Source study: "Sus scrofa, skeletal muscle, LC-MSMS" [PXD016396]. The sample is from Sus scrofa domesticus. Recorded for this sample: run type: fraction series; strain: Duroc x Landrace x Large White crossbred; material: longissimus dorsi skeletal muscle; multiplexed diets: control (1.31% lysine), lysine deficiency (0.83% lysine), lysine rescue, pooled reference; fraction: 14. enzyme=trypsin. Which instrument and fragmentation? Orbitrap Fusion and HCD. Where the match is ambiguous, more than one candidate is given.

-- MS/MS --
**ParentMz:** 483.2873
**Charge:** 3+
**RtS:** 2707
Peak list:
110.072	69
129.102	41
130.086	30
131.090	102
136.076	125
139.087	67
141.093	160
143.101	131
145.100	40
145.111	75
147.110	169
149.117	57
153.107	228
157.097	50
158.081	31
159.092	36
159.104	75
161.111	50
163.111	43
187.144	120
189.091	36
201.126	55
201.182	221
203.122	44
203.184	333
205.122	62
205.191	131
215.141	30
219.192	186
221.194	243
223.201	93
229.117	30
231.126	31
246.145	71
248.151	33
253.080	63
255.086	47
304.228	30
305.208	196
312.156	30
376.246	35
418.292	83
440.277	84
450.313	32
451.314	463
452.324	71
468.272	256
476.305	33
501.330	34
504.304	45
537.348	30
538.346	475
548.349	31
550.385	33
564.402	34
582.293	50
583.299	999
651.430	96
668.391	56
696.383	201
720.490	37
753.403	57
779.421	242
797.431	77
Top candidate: (itraq8)-YDLTLSK(itraq8)
ID confidence: very high
PTMs: an iTRAQ 8-plex tag on the N-terminus and an iTRAQ 8-plex tag on K7
Elemental formula: C52[13C]14H110N14[15N]2O19
Monoisotopic mass: 1446.8544 Da
Matched intensity: 46%
Cleavages seen: 6 of 6
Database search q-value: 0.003
Observed mass: 1446.840 Da
Specificity: one end was not made by the enzyme
Order not fixed by the main ion series: none
Explained peaks:
- 136.076: immonium Y
- 229.117: int. DL
- 305.208: intact tag
- 440.277: a(1)
- 451.314: y(1)
- 468.272: b(1)
- 538.346: y(2)
- 583.299: b(2)
- 651.430: y(3)
- 668.391: a(3)
- 696.383: b(3)
- 779.421: b(4)-H2O
- 797.431: b(4)